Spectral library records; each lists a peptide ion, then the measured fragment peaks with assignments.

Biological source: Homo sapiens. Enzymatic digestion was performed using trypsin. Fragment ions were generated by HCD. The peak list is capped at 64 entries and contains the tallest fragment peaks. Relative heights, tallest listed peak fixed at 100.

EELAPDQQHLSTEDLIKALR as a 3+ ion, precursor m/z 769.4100
1395.800;23.8 [y12]
1258.743;39.0 [y11]
1151.495;9.2
1145.659;80.9 [y10]
1127.649;6.8 [y10-H2O]
1058.625;21.9 [y9]
1047.587;7.9
1024.573;8.4 [y18++]
968.023;23.1 [y17++]
957.577;14.2 [y8]
932.504;100.0 [y16++]
923.995;17.1 [y16-NH3++]
923.507;10.7 [y16-H2O++]
883.976;12.9 [y15++]
828.534;19.7 [y7]
826.464;10.4 [y14++]
817.956;28.6 [y14-NH3++]
817.457;11.7 [y14-H2O++]
808.943;6.6
806.381;7.4
790.385;6.8
753.922;9.7 [y13-NH3++]
753.429;7.0 [y13-H2O++]
719.351;30.6 [int. PDQQHL]
713.507;37.7 [y6]
698.406;16.0 [y12++]
691.357;9.7
677.305;5.3
645.682;5.4 [y17+++]
622.006;24.6
607.259;5.2
606.266;23.4 [int. PDQQH]
600.423;23.3 [y5]
578.270;12.1
576.251;7.2
573.336;5.6 [y10++]
487.338;43.7 [y4]
469.206;15.8 [int. PDQQ]
425.201;5.1 [b4-H2O]
414.770;5.1 [y7++]
377.158;6.4
372.179;20.3 [b3]
361.189;4.9
359.242;24.0 [y3]
358.176;7.0
354.168;69.9 [b3-H2O]
341.148;18.1 [int. PDQ]
326.173;26.3
308.163;4.8
288.204;7.9 [y2]
259.094;60.9 [b2]
251.152;7.5 [int. HL]
249.100;6.1
241.083;37.5 [b2-H2O]
231.099;32.8 [a2]
213.088;22.4 [int. PD]
195.078;17.9
175.120;25.8 [y1]
167.082;7.2
157.134;4.8
129.103;8.6
129.067;6.9
120.082;11.7
110.072;8.0 [immonium H]
Reliability: high, 99%

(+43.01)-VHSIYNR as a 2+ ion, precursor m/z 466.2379
797.491;14.0
789.399;9.0 [y6]
787.318;2.5
786.333;1.9
771.380;4.3 [y6-H2O]
740.431;2.4
731.443;4.6
723.325;4.1
709.328;6.4
697.328;2.4
694.388;5.6
675.416;5.5
662.323;4.2
652.339;73.8 [y5]
634.426;1.8
634.330;2.1 [y5-H2O]
628.326;2.3
626.367;11.6
610.297;2.4
604.360;2.0
585.875;6.0
585.368;4.2
565.309;16.7 [y4]
561.813;2.4
527.809;2.2
527.299;2.4
520.801;3.0
513.278;2.1
493.329;6.2
457.733;5.0
456.961;1.8
456.794;6.5
453.306;12.1
452.779;4.9
452.227;8.0 [y3]
448.722;5.7
447.244;100.0
446.778;1.9
446.363;5.2
445.859;4.9
445.331;4.6
444.736;13.3
444.264;6.2
443.758;5.9
436.597;2.3
435.733;6.7
434.759;6.0
434.260;2.5
430.294;5.3
424.715;29.1
395.202;37.9 [y6++]
391.264;1.8
386.197;23.6 [y6-H2O++]
380.242;2.2
379.284;2.0
367.170;2.0 [b3]
280.216;5.1
280.140;8.8 [b2]
237.134;15.1
235.118;2.2
225.098;4.1
220.108;2.5
209.139;5.0
183.188;5.1
Reliability: fairly high, 85%